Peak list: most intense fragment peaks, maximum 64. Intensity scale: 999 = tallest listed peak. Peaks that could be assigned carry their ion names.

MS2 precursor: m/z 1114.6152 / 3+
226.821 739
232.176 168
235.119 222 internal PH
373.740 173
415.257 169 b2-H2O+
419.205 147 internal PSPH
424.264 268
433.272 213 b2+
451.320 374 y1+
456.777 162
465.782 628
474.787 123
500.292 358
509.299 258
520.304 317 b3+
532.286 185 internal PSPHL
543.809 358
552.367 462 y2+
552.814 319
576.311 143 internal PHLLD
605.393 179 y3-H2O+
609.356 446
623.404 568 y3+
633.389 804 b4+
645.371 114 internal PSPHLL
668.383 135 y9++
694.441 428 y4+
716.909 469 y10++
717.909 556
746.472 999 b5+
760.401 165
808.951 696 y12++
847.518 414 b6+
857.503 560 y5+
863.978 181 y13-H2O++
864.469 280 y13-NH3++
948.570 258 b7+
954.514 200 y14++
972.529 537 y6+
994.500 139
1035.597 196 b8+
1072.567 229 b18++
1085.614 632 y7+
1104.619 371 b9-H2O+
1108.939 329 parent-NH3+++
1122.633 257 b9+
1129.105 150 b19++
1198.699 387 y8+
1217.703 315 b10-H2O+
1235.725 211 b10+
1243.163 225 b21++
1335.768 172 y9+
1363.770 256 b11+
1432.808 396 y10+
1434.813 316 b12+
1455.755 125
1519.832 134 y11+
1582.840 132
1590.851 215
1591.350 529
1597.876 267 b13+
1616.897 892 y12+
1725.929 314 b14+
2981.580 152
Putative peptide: [+304.2071]-GASIITTSSIQAYQPSPHLLDYAATK[+304.2071]
Match confidence: 99%
Alternative assignments: none
Chemical formula: C138[13C]14H243N33[15N]4O46 | Calculated monoisotopic mass: 3340.8164 Da | Error: +2.2 ppm | Matched intensity: 72% | Backbone bonds with an ion: 24 of 25 | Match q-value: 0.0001 | Observed mass: 3340.824 Da | Order taken from the database: G1-A2

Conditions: Digestion of the proteins employed trypsin. Acquisition instrument: Orbitrap Fusion Lumos.